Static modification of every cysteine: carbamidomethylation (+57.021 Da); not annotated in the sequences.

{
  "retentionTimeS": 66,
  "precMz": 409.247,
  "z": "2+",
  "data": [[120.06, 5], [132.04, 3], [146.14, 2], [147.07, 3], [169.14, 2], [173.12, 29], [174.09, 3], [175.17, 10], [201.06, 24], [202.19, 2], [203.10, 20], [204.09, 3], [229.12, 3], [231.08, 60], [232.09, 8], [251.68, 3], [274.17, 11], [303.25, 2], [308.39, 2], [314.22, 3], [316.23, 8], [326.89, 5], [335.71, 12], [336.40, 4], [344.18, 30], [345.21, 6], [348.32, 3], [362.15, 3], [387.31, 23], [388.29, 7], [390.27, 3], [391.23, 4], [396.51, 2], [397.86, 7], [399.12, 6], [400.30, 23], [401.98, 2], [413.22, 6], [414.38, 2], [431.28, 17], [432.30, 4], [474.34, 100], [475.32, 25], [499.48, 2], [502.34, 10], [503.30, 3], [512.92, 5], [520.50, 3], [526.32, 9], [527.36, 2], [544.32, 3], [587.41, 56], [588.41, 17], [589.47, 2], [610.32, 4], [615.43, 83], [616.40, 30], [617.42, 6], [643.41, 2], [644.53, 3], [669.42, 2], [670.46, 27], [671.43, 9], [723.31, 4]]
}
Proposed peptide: [+26.0157]-FGLSLVR (prob. 0.75)
Measured neutral mass: 816.479 Da
Fragment matches: y1+ at 175.17 | y2+ at 274.17 | y3+ at 387.31 | y4+ at 474.34 | y5+ at 587.41 | y6+ at 644.53 | b2+ at 231.08 | b3+ at 344.18 | b4+ at 431.28 | b5+ at 544.32 | b6+ at 643.41 | b4-H2O+ at 413.22 | b5-H2O+ at 526.32 | a1+ at 146.14 | a2+ at 203.10 | a3+ at 316.23 | a6+ at 615.43 | parent-H2O++ at 400.30 | immonium F at 120.06 | y3+ isotope at 388.29 | b4+ isotope at 432.30 | y4+ isotope at 475.32 | b5-H2O+ isotope at 527.36 | y5+ isotope at 588.41

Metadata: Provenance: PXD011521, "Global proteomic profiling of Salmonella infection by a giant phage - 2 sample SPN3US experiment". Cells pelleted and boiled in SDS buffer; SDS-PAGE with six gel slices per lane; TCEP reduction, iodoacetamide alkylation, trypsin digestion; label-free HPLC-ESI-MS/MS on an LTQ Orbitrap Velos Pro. Proteins were digested with trypsin. Measurements were performed with LTQ Orbitrap Velos as the instrument. Low-resolution MS/MS; allow 0.5 m/z on fragment masses.